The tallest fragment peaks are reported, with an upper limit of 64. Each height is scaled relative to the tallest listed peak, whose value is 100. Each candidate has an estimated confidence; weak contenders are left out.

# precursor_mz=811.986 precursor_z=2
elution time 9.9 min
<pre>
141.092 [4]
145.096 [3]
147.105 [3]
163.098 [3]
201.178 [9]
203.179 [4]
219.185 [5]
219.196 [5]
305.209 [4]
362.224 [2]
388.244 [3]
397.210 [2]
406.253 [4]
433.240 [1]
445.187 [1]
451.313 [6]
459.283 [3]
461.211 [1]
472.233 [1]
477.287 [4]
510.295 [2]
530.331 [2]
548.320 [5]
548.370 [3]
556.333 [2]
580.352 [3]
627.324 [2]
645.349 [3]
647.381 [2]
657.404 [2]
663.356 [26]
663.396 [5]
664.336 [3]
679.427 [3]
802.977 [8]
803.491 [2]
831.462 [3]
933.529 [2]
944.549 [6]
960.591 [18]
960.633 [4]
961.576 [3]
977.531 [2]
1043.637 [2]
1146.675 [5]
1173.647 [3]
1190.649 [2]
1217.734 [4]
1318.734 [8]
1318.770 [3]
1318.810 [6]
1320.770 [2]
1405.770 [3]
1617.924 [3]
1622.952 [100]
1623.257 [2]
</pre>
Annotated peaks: 451.313 is y1 | 580.352 is y2 | 679.427 is y3 | 960.591 is y6 | 1146.675 is y8 | 406.253 is b1 | 477.287 is b2 | 548.320 is b3 | 663.356 is b4 | 831.462 is b6 | 944.549 is b7 | 459.283 is b2-H2O | 530.331 is b3-H2O | 645.349 is b4-H2O | 802.977 is p-H2O 2+ | 1622.952 is p | 305.209 is cleaved tag
Proposed peptide: [+304.2054]-TAADPAIVEK[+304.2054], very strong
PTMs: an iTRAQ 8-plex tag on the N-terminus and an iTRAQ 8-plex tag on K10; Calculated monoisotopic mass: 1621.9500 Da; Explained intensity: 63%; Backbone bonds with an ion: 8 of 9; Observed mass: 1621.957 Da; Residues the ladder does not order: P5-A6

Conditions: The analysed material came from Arachis hypogaea. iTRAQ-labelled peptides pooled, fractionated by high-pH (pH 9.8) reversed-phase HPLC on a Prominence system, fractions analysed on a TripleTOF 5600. The sample: run type: fraction series; material: shell; extract: high-pH reversed-phase peptide fraction; itraq channels: mixed treatment conditions. Cleaved with trypsin. Instrument for these spectra: TripleTOF 5600.